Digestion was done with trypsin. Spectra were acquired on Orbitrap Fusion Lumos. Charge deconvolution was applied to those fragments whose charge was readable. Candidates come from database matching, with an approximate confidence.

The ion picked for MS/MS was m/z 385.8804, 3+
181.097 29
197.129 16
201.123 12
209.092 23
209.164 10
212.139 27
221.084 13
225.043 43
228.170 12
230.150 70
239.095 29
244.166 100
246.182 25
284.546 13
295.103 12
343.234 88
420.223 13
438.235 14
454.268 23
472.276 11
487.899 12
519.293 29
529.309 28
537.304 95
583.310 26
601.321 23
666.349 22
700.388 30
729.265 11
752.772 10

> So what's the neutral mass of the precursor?
Result 1154.619 Da; calc: (m/z − 1.00728) × 3.

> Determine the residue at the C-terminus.
That is lysine (K).

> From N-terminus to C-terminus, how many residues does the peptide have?
A total of 10 residues.

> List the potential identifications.
- EPTKVEEPVK (high)

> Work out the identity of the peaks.
537.30	b5-18
343.23	y3
230.15	internal-TK
700.39	y6
212.14	internal-TK-18
583.31	y5-18
246.18	y2
209.09	b2-18
454.27	y4-18
601.32	y5
666.35	b6-18
197.13	internal-PV
438.24	b4-18
228.17	y2-18
472.28	y4

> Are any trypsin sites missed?
1, located after K4.

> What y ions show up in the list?
y2, y3, y4, y5 and y6.

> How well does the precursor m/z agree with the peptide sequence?
Using the theoretical m/z of 385.8800, one obtains an error of +0.9 ppm.